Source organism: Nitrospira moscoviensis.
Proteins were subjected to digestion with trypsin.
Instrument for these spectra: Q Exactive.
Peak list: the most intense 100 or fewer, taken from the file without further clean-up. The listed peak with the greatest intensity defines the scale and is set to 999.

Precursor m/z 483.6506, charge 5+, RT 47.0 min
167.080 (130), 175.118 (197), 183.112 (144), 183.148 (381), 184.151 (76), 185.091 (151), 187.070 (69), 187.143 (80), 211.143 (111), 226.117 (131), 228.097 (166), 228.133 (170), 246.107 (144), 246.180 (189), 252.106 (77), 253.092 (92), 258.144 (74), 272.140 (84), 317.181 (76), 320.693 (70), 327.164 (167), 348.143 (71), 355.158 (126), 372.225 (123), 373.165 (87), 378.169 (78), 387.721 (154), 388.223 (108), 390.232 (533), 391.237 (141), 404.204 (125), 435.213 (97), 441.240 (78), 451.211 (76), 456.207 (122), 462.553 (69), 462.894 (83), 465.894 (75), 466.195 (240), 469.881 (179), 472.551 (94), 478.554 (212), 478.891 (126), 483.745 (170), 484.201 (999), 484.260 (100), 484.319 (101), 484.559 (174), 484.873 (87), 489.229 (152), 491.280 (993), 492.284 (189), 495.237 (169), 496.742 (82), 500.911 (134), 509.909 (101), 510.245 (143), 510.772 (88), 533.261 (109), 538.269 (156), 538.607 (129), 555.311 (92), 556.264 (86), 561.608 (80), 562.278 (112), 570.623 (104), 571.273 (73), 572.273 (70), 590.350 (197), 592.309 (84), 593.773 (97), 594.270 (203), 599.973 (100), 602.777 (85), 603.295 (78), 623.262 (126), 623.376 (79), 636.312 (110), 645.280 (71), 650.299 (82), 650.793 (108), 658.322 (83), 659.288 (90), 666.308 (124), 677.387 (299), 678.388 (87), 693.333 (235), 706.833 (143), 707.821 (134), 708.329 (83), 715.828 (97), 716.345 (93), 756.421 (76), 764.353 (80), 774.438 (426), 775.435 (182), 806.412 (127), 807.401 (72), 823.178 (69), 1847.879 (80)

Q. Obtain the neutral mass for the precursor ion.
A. 2413.217 Da, obtained as 5 × (m/z − 1.00728).

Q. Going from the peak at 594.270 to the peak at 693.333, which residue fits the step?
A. It works out to 99.063, which fits valine (V) (residue mass 99.068).

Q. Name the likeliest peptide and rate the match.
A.
1. LNNHDVLHDEKDPLPSVTGSVK	0.99

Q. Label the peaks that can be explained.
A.
  228.097 int. TGS-H2O
  228.133 b(2)
  246.107 int. TGS
  246.180 y(2)
  258.144 int. VTG
  372.225 y(4)-H2O
  387.721 y(8)^2
  388.223 y(8)^2 iso1
  390.232 y(4)
  391.237 y(4) iso1
  491.280 y(5)
  492.284 y(5) iso1
  509.909 b(13)^3
  510.245 b(13)^3 iso1
  590.350 y(6)
  594.270 b(5)
  658.322 b(11)^2
  677.387 y(7)
  678.388 y(7) iso1
  693.333 b(6)
  706.833 b(12)-H2O^2
  715.828 b(12)^2
  756.421 y(8)-H2O
  764.353 b(13)^2
  774.438 y(8)
  775.435 y(8) iso1
  806.412 b(7)

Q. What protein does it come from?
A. fructose-bisphosphate aldolase (fbaB, A0A0K2GFX6), residues 103 to 124.

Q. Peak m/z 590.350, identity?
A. Ion: y(6). m/z: 590.350. Corresponds to the last 6 residues (VTGSVK), charge 1+.

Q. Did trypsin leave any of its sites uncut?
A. Uncut after K11; total 1.